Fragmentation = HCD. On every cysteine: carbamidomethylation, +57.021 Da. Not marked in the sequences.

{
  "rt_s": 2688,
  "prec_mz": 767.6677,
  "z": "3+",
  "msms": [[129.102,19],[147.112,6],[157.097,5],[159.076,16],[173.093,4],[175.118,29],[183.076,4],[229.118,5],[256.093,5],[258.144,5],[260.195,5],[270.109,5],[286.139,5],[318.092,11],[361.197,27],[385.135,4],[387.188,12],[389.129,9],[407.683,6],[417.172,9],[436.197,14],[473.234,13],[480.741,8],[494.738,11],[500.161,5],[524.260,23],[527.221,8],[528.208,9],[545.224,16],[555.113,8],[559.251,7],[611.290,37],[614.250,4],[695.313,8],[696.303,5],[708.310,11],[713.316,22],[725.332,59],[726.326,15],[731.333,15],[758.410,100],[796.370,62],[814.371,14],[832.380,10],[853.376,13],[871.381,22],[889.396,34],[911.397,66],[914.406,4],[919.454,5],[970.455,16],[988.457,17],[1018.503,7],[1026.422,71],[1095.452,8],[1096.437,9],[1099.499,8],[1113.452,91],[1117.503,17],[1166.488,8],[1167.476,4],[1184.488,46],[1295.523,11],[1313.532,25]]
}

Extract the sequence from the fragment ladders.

The precursor's neutral mass is 2299.981 Da, given m/z 767.6677 and charge 3+.

y-ion ladder, read starting at the C-terminus, from H2O plus a proton (19.018):
y1 175.118: +156.100 = R
y2 361.197: +186.079 = W
y3 524.260: +163.063 = Y
y4 611.290: +87.030 = S
y5 725.332: +114.042 = N
y6 796.370: +71.038 = A
y7 911.397: +115.027 = D
y8 1026.422: +115.025 = D
y9 1113.452: +87.030 = S
y10 1184.488: +71.036 = A
y11 1313.532: +129.044 = E
Last y ion to whole peptide (MH+): 987.46 = unidentified residues

In the b series, reading runs from the N-terminus and begins at a proton (1.007):
b(n) 417.172: +416.165 = unidentified residues
b(n) 545.224: +128.052 = Q
b(n) 731.333: +186.109 = a gap that could be S + V
b(n) 832.380: +101.047 = T
b(n) 889.396: +57.016 = G
b(n) 988.457: +99.061 = V
b(n) 1117.503: +129.046 = E

Putting the steps together: [416.165 Da]Q[186.109 Da]TGVEASDDANSYWR. This is not a full sequence.

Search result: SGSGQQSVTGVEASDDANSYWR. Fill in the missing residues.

Gap 416.165 -> SGSGQ (416.166)
Gap 186.109 -> SV (186.100)
Calculated mass 2299.994 Da; observed 2299.981 Da.

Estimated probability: 99%
Assignments:
129.102 → internal GV-CO
157.097 → internal GV
159.076 → internal TG
175.118 → y1+
229.118 → internal VE
258.144 → internal VTG
286.139 → internal GVE
318.092 → internal SDD
361.197 → y2+
387.188 → internal TGVE
389.129 → internal ASDD
417.172 → b5+
524.260 → y3+
527.221 → b6-H2O+
528.208 → b6-NH3+
545.224 → b6+
611.290 → y4+
614.250 → b7-H2O+
708.310 → y5-NH3+
713.316 → b8-H2O+
725.332 → y5+
731.333 → b8+
796.370 → y6+
814.371 → b9-H2O+
832.380 → b9+
871.381 → b10-H2O+
889.396 → b10+
911.397 → y7+
970.455 → b11-H2O+
988.457 → b11+
1026.422 → y8+
1095.452 → y9-H2O+
1096.437 → y9-NH3+
1099.499 → b12-H2O+
1113.452 → y9+
1117.503 → b12+
1166.488 → y10-H2O+
1167.476 → y10-NH3+
1184.488 → y10+
1295.523 → y11-H2O+
1313.532 → y11+